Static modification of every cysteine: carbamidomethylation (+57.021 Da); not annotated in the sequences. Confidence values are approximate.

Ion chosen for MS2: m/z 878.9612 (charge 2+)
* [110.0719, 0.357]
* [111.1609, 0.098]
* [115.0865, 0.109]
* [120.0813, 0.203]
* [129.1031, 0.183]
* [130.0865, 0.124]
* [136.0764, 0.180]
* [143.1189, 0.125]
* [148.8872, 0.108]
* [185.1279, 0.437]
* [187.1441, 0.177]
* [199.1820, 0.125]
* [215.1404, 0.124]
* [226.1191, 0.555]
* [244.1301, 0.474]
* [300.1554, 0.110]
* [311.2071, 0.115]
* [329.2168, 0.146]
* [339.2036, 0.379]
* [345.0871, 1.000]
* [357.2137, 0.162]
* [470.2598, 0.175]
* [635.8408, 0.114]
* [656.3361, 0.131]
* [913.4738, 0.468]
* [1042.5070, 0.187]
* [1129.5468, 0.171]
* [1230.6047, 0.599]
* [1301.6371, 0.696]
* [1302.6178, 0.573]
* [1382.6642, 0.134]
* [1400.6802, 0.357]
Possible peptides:
#1 AATIVATSEGSLWGLDR[Label:13C(6)15N(4)]	confident, 99%
PTMs: a heavy SILAC label on R17
Elemental formula: C70[13C]6H123N17[15N]4O26
Mass error: +2.7 ppm
Bonds covered: 11 of 16
Source protein: cAMP-dependent protein kinase type II-alpha regulatory subunit (PRKAR2A, P13861)
Order not shown by the fragments: A1-T3, G10-L12, G14-L15
Fragment matches: 185.13 -> y1, 300.16 -> y2, 470.26 -> y4, 656.34 -> y5, 913.47 -> y8, 1042.51 -> y9, 1129.55 -> y10, 1230.60 -> y11, 1301.64 -> y12, 1400.68 -> y13, 244.13 -> b3, 357.21 -> b4, 226.12 -> b3-H2O, 339.20 -> b4-H2O, 115.09 -> a2, 329.22 -> a4, 187.14 -> int. TI-CO, 215.14 -> int. TI

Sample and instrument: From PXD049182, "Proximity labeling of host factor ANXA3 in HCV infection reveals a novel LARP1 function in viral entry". Conditions of this sample: organism: Homo sapiens; hepatitis C virus; strain: Huh7.5; material: cell lysate streptavidin pull-down; extract: biotinylated proteins, streptavidin enrichment, in-gel trypsin digest. Digestion of the proteins employed trypsin. Which instrument and fragmentation? Q Exactive and HCD.